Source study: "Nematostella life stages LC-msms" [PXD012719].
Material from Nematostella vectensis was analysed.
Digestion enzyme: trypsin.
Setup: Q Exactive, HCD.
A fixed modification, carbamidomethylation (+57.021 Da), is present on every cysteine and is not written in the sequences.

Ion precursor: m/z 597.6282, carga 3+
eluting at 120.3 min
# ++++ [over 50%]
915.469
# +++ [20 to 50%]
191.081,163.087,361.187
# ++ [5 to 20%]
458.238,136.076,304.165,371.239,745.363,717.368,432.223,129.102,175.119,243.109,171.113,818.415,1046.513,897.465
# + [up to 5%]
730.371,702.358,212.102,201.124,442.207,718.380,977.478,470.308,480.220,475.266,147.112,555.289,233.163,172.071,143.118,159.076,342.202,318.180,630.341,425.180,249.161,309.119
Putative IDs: {"[Carbamyl]-FLGAAGNAMPTSCVPVR": "probable"}
Modified residues: carbamylation on the N-terminus
Molecular formula: C76H123N23O23S2
Calculated monoisotopic mass: 1789.8604 Da
Explained intensity: 79%
Cleavages seen: 12 of 16
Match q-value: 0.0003
Precursor neutral mass: 1789.863 Da
Stretches of unproven order: A5-A8, P15-V16
Fragment assignments: {"int. LG-CO": 143.118, "a1": 163.087, "int. LG": 171.113, "int. GN": 172.071, "y1": 175.119, "b1": 191.081, "int. AGN": 243.109, "b2": 304.165, "b3": 361.187, "y3": 371.239, "b4": 432.223, "y8^2": 458.238, "y4": 470.308, "y5": 630.341, "y6": 717.368, "b8": 745.363, "y7": 818.415, "y8-H2O": 897.465, "y8": 915.469, "y9": 1046.513}